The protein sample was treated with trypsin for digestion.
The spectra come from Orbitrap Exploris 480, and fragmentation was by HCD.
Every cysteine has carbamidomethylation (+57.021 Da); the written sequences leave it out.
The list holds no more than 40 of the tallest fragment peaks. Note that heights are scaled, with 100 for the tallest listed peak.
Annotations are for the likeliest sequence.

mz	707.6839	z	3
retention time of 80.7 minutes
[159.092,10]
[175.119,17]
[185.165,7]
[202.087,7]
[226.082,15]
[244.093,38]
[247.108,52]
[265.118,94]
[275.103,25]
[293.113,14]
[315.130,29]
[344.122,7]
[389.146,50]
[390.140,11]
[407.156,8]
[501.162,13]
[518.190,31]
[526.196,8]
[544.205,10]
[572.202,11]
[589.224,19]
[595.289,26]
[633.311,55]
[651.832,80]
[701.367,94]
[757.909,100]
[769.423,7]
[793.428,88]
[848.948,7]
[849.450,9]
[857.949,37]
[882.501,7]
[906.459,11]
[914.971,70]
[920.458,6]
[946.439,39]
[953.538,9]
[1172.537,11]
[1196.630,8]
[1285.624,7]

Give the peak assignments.
159.092 immonium W; 175.119 y1+; 226.082 internal-NE-H2O; 244.093 internal-NE; 265.118 a2+; 275.103 b2-H2O+; 293.113 b2+; 315.130 internal-NEA; 389.146 b3-H2O+; 407.156 b3+; 518.190 b4-H2O+; 589.224 b5-H2O+; 595.289 y10++; 633.311 y5+; 651.832 y11++; 701.367 y12++; 757.909 y13++; 793.428 y14++; 848.948 y15-H2O++; 849.450 y15-H2O++ isotope; 857.949 y15++; 906.459 y16-NH3++; 914.971 y16++; 946.439 y8+; 1172.537 y10-NH3+; 1285.624 y11-NH3+

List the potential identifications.
- EYNEALVLSRPTDTWGNR (prob. 99%)

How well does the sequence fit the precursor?
Theoretical m/z 707.6835; mass error +0.6 ppm.